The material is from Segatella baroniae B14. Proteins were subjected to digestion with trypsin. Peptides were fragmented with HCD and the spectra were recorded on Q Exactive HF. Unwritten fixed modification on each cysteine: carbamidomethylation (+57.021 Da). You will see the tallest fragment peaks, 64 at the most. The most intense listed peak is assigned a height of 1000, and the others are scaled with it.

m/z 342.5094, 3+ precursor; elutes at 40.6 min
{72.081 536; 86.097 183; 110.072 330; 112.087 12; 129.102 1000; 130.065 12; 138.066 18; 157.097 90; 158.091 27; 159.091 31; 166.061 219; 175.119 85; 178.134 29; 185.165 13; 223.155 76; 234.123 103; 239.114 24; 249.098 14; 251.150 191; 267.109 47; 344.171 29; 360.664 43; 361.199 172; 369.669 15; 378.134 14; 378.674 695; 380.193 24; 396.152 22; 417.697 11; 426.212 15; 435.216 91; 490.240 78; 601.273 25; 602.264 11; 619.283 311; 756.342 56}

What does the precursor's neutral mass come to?
By the relation M = (m/z − 1.00728) × 3, M is 1024.506 Da.

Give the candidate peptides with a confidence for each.
GVIHEEWR
Posterior probability: 99%

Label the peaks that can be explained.
175.119: y1+ | 361.199: y2+ | 490.240: y3+ | 619.283: y4+ | 756.342: y5+ | 378.674: y5++ | 435.216: y6++ | 157.097: b2+ | 158.091: y1-NH3+ | 344.171: y2-NH3+ | 601.273: y4-H2O+ | 369.669: y5-H2O++ | 129.102: a2+ | 223.155: internal-IH-CO | 239.114: internal-HE-CO | 249.098: internal-HE-H2O | 251.150: internal-IH | 267.109: internal-HE | 380.193: internal-IHE | 396.152: internal-HEE | 72.081: Imm-V | 86.097: Imm-L/I | 110.072: Imm-H | 112.087: Imm-R-NH3 | 159.091: Imm-W